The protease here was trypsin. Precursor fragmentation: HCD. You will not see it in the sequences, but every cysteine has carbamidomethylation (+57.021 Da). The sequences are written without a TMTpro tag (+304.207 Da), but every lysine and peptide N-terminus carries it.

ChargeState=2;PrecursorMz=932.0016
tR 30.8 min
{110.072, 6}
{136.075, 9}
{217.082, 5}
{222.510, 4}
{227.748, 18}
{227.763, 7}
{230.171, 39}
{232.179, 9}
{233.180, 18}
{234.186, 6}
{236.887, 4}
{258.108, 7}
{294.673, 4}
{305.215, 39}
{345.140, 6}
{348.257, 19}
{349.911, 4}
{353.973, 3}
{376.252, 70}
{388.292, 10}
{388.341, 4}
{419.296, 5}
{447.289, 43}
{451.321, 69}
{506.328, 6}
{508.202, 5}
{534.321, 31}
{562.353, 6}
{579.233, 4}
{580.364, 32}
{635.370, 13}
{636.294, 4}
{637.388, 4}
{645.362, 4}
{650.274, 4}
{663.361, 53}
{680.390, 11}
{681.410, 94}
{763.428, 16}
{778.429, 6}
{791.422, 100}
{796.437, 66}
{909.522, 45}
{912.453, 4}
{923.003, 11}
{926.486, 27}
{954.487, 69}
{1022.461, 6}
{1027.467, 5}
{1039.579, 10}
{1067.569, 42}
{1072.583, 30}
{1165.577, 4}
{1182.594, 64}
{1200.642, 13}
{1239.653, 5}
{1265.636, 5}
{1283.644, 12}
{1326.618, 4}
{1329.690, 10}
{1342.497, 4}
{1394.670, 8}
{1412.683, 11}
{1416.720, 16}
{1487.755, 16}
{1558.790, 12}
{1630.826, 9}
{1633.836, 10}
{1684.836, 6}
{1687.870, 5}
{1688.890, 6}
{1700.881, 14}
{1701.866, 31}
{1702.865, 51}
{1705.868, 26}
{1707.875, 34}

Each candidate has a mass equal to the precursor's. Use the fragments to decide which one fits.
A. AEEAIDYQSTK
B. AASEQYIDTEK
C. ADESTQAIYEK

Best fit: B

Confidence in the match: almost certain
Peak assignments:
791.42: b5
681.41: y3
376.25: b1
954.49: b6
451.32: y1
796.44: y4
1182.59: b8
663.36: b4
909.52: y5
447.29: b2
1067.57: b7
305.22: whole tag
580.36: y2
534.32: b3
1072.58: y6
926.49: a6
348.26: a1
1416.72: y9
763.43: a5
1487.76: y10
1200.64: y7
635.37: a4
1283.64: b9
1412.68: b10
923.00: prec-H2O^2+
1039.58: a7
1329.69: y8
136.08: imm Y
1394.67: b10-H2O
258.11: int(EQ)
345.14: int(SEQ)
778.43: y4-H2O
506.33: a3
562.35: y2-H2O
419.30: a2
508.20: int(SEQY)
1265.64: b9-H2O
217.08: int(SE)
1165.58: b8-NH3